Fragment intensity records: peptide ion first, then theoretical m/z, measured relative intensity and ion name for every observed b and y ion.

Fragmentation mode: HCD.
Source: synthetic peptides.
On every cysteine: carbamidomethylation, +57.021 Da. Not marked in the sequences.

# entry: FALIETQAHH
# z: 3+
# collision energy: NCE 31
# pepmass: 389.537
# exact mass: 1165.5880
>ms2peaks
* 156.077|90 <y_1>
* 182.590|3 <y_3 2+>
* 219.113|100 <b_2>
* 246.619|3 <y_4 2+>
* 293.136|41 <y_2>
* 297.143|5 <y_5 2+>
* 332.197|61 <b_3>
* 361.664|4 <y_6 2+>
* 364.173|52 <y_3>
* 418.206|18 <y_7 2+>
* 445.281|13 <b_4>
* 474.749|5 <y_8 2+>
* 492.231|19 <y_4>
* 593.279|79 <y_5>
* 722.322|97 <y_6>
* 835.406|33 <y_7>
//

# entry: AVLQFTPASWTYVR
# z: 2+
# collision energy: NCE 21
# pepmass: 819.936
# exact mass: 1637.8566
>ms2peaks
* 171.113|12 <b_2>
* 175.119|6 <y_1>
* 274.187|4 <y_2>
* 284.197|16 <b_3>
* 412.255|21 <b_4>
* 437.251|5 <y_3>
* 490.253|8 <y_8 2+>
* 538.298|7 <y_4>
* 540.777|2 <y_9 2+>
* 559.324|25 <b_5>
* 660.372|36 <b_6>
* 678.341|19 <y_11 2+>
* 724.378|5 <y_5>
* 734.883|33 <y_12 2+>
* 828.461|2 <b_8>
* 882.447|2 <y_7>
* 915.493|2 <b_9>
* 979.500|100 <y_8>
* 1080.547|46 <y_9>
* 1101.573|1 <b_10>
* 1202.620|1 <b_11>
* 1227.616|40 <y_10>
* 1355.674|9 <y_11>
* 1464.752|1 <b_13>
* 1468.758|2 <y_12>
//

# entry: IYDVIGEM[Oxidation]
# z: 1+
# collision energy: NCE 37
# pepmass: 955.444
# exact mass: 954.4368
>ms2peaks
* 166.053|36 <y_1>
* 277.155|25 <b_2>
* 295.096|3 <y_2>
* 352.117|8 <y_3>
* 392.182|100 <b_3>
* 465.201|4 <y_4>
* 491.250|4 <b_4>
//

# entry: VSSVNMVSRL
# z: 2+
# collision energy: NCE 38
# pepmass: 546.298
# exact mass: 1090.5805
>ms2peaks
* 132.102|18 <y_1>
* 187.108|27 <b_2>
* 274.140|5 <b_3>
* 288.203|5 <y_2>
* 375.235|20 <y_3>
* 474.303|38 <y_4>
* 605.344|32 <y_5>
* 719.387|100 <y_6>
* 818.455|23 <y_7>
* 905.487|52 <y_8>
* 992.519|60 <y_9>
//

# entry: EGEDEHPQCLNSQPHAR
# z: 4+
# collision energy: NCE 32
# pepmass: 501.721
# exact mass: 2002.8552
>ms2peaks
* 175.119|7 <y_1>
* 187.071|5 <b_2>
* 240.638|15 <y_4 2+>
* 246.156|6 <y_2>
* 348.183|5 <y_6 2+>
* 383.215|8 <y_3>
* 405.204|7 <y_7 2+>
* 436.547|5 <y_11 3+>
* 461.746|4 <y_8 2+>
* 480.268|100 <y_4>
* 482.234|2 <y_12 3+>
* 525.248|2 <y_13 3+>
* 541.762|3 <y_9 2+>
* 563.590|5 <y_14 3+>
* 606.604|1 <y_15 3+>
* 608.326|6 <y_5>
* 654.317|13 <y_11 2+>
* 695.358|16 <y_6>
* 809.401|11 <y_7>
* 922.485|2 <y_8>
* 1082.516|2 <y_9>
//

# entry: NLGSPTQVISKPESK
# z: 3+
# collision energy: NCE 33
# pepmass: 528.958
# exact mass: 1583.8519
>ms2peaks
* 147.113|5 <y_1>
* 228.134|44 <b_2>
* 234.145|28 <y_2>
* 285.156|7 <b_3>
* 338.187|1 <y_6 2+>
* 363.187|2 <y_3>
* 372.188|5 <b_4>
* 394.729|4 <y_7 2+>
* 444.263|2 <y_8 2+>
* 460.240|48 <y_4>
* 508.293|8 <y_9 2+>
* 558.817|10 <y_10 2+>
* 570.288|8 <b_6>
* 588.335|11 <y_5>
* 607.343|100 <y_11 2+>
* 650.859|15 <y_12 2+>
* 675.367|46 <y_6>
* 676.364|13 <b_13 2+>
* 679.370|76 <y_13 2+>
* 735.912|4 <y_14 2+>
* 788.451|53 <y_7>
* 887.520|31 <y_8>
* 1015.578|12 <y_9>
* 1116.626|10 <y_10>
* 1213.679|3 <y_11>
//

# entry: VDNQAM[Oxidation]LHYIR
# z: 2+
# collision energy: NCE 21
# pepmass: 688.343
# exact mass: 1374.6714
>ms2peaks
* 175.119|20 <y_1>
* 215.103|2 <b_2>
* 288.203|15 <y_2>
* 329.146|4 <b_3>
* 451.266|33 <y_3>
* 457.204|9 <b_4>
* 524.274|9 <y_8 2+>
* 528.241|7 <b_5>
* 581.295|100 <y_9 2+>
* 588.325|28 <y_4>
* 638.809|26 <y_10 2+>
* 675.277|4 <b_6>
* 701.409|17 <y_5>
* 788.361|7 <b_7>
* 848.445|22 <y_6>
* 919.482|26 <y_7>
* 925.420|22 <b_8>
* 1047.540|4 <y_8>
* 1088.483|13 <b_9>
* 1201.567|17 <b_10>
//

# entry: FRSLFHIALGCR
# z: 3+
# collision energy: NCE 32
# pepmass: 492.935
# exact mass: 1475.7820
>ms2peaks
* 175.119|6 <y_1>
* 392.171|16 <y_3>
* 394.714|57 <b_6 2+>
* 413.721|6 <y_7 2+>
* 451.256|12 <b_7 2+>
* 486.774|11 <b_8 2+>
* 504.293|6 <b_4>
* 505.255|29 <y_4>
* 576.292|100 <y_5>
* 651.361|62 <b_5>
* 689.376|36 <y_6>
* 788.420|36 <b_6>
* 826.435|2 <y_7>
//

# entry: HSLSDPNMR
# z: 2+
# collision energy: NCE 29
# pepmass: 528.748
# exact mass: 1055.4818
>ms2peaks
* 175.119|8 <y_1>
* 225.098|33 <b_2>
* 338.182|2 <b_3>
* 425.214|1 <b_4>
* 517.255|100 <y_4>
* 540.241|24 <b_5>
* 632.282|2 <y_5>
* 719.314|15 <y_6>
* 832.398|31 <y_7>
* 919.430|44 <y_8>
//

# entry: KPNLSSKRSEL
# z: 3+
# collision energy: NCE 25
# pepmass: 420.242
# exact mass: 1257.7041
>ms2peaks
* 132.102|2 <y_1>
* 403.722|1 <y_7 2+>
* 453.282|2 <b_4>
* 504.278|2 <y_4>
* 517.285|6 <y_9 2+>
* 564.312|6 <b_10 2+>
* 565.812|100 <y_10 2+>
* 632.373|1 <y_5>
* 719.405|3 <y_6>
* 806.437|3 <y_7>
* 919.521|2 <y_8>
//

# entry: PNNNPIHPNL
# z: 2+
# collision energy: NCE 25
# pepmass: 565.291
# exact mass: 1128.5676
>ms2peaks
* 132.102|3 <y_1>
* 212.103|39 <b_2>
* 246.145|5 <y_2>
* 326.146|12 <b_3>
* 343.198|100 <y_3>
* 394.196|5 <b_7 2+>
* 440.189|27 <b_4>
* 442.722|3 <b_8 2+>
* 480.257|24 <y_4>
* 499.744|30 <b_9 2+>
* 516.765|6 <y_9 2+>
* 537.242|3 <b_5>
* 593.341|3 <y_5>
* 650.326|13 <b_6>
* 690.393|51 <y_6>
* 787.385|74 <b_7>
* 804.436|12 <y_7>
* 918.479|28 <y_8>
* 998.480|2 <b_9>
* 1032.522|18 <y_9>
//

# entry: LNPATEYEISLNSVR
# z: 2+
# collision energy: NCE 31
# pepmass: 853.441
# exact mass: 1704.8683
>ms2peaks
* 175.119|23 <y_1>
* 228.134|37 <b_2>
* 274.187|7 <y_2>
* 361.219|8 <y_3>
* 475.262|16 <y_4>
* 588.346|13 <y_5>
* 675.378|61 <y_6>
* 739.878|41 <y_13 2+>
* 788.462|51 <y_7>
* 917.505|62 <y_8>
* 1080.568|91 <y_9>
* 1209.611|50 <y_10>
* 1310.659|100 <y_11>
* 1381.696|35 <y_12>
* 1478.749|49 <y_13>
//

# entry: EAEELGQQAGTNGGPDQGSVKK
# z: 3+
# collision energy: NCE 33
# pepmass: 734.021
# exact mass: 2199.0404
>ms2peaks
* 147.113|17 <y_1>
* 201.087|46 <b_2>
* 275.208|28 <y_2>
* 323.698|2 <y_6 2+>
* 330.130|32 <b_3>
* 374.276|8 <y_3>
* 429.738|11 <y_8 2+>
* 458.248|5 <y_9 2+>
* 459.172|18 <b_4>
* 461.308|8 <y_4>
* 486.759|7 <y_10 2+>
* 518.330|30 <y_5>
* 543.781|11 <y_11 2+>
* 572.256|6 <b_5>
* 594.304|5 <y_12 2+>
* 622.815|24 <y_13 2+>
* 646.388|52 <y_6>
* 658.334|31 <y_14 2+>
* 722.363|24 <y_15 2+>
* 757.336|2 <b_7>
* 761.415|4 <y_7>
* 786.392|8 <y_16 2+>
* 814.903|100 <y_17 2+>
* 858.468|38 <y_8>
* 871.445|37 <y_18 2+>
* 885.395|3 <b_8>
* 915.489|27 <y_9>
* 935.966|13 <y_19 2+>
* 972.511|55 <y_10>
* 1000.488|9 <y_20 2+>
* 1036.006|2 <y_21 2+>
* 1086.554|35 <y_11>
* 1187.601|17 <y_12>
* 1244.623|56 <y_13>
* 1315.660|40 <y_14>
* 1443.719|8 <y_15>
* 1628.799|2 <y_17>
//